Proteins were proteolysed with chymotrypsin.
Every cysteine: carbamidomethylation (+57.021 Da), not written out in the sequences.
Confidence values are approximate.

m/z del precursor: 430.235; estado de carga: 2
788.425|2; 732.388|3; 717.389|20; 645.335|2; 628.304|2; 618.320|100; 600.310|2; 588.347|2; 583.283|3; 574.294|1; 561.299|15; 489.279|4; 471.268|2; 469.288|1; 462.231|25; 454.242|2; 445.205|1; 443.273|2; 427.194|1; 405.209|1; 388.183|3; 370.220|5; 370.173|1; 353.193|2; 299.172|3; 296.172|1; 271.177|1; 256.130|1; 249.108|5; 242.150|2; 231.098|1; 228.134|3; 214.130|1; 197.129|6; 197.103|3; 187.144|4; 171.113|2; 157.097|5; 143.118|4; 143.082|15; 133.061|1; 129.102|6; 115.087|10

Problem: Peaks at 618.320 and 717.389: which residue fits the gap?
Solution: Gap: 99.069 | Match: valine (V) | Residue mass: 99.068

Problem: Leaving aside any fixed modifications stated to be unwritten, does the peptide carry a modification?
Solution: Modifications to report: none.

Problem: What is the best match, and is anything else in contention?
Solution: AAVGVGRTE (confident)

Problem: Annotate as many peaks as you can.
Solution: 115.087 (a2); 129.102 (int. VG-CO); 143.082 (b2); 143.118 (int. AV-CO); 157.097 (int. VG); 171.113 (int. AV); 214.130 (int. GR); 228.134 (int. AVG); 231.098 (y2-H2O); 242.150 (b3); 249.108 (y2); 271.177 (a4); 299.172 (b4); 370.220 (int. GVGR); 388.183 (y3-NH3); 405.209 (y3); 445.205 (y4-NH3); 462.231 (y4); 561.299 (y5); 600.310 (y6-H2O); 618.320 (y6); 717.389 (y7); 788.425 (y8)

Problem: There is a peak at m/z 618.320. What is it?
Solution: The ion y6 accounts for m/z 618.320: the last 6 residues (GVGRTE), charge 1+.

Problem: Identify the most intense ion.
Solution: m/z 618.320 corresponds to y6, i.e. the last 6 residues (GVGRTE), charge 1+.

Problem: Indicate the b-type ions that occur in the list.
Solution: b2, b3 and b4.